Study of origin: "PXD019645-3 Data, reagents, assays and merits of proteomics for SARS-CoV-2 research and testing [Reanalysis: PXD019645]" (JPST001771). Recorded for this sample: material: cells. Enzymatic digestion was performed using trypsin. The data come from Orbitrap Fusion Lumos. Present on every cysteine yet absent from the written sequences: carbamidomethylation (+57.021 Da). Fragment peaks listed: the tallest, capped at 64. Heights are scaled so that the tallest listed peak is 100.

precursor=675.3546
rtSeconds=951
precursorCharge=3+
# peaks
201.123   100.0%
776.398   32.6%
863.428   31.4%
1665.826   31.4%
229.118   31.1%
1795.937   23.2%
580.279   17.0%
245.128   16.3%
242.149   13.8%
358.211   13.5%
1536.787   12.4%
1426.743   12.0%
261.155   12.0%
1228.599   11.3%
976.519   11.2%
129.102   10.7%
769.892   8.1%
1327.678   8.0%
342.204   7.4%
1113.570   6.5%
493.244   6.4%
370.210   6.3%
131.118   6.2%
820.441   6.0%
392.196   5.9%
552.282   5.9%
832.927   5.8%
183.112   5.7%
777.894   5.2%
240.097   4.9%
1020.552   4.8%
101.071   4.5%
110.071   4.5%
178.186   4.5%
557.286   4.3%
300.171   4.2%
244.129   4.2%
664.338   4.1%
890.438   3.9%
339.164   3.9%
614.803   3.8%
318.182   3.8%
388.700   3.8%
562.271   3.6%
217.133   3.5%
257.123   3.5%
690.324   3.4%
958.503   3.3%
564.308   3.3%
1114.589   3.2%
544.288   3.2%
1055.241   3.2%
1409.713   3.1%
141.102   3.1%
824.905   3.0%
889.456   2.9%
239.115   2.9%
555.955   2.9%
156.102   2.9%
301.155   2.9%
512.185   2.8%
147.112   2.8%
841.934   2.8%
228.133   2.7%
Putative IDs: {"DILQQVVDHLSPVSTMNK": "99%"}
Precursor mass error: +0.6 ppm
Explained intensity: 78%
Bond coverage: 15 of 17
Neutral mass: 2023.042 Da
Order taken from the database: D1-I2, P12-V13
Fragment assignments: imm(Q) 101.071; imm(H) 110.071; y(1)-H2O 129.102; y(1) 147.112; a(2) 201.123; QV internal 228.133; b(2) 229.118; LQ internal 242.149; y(2)-NH3 244.129; QQ internal 257.123; y(2) 261.155; b(3) 342.204; LQQ internal 370.210; y(7)(2+) 388.700; y(3) 392.196; y(4) 493.244; y(10)(2+) 557.286; y(5)-H2O 562.271; y(5) 580.279; y(11)(2+) 614.803; y(12)(2+) 664.338; y(7) 776.398; y(14)(2+) 777.894; y(15)-H2O(2+) 832.927; y(15)(2+) 841.934; y(8) 863.428; y(16)-H2O(2+) 889.456; y(9)-H2O 958.503; y(9) 976.519; y(10) 1113.570; y(11) 1228.599; y(12) 1327.678; y(13)-NH3 1409.713; y(13) 1426.743; y(14)-H2O 1536.787; y(15)-NH3 1665.826; y(16) 1795.937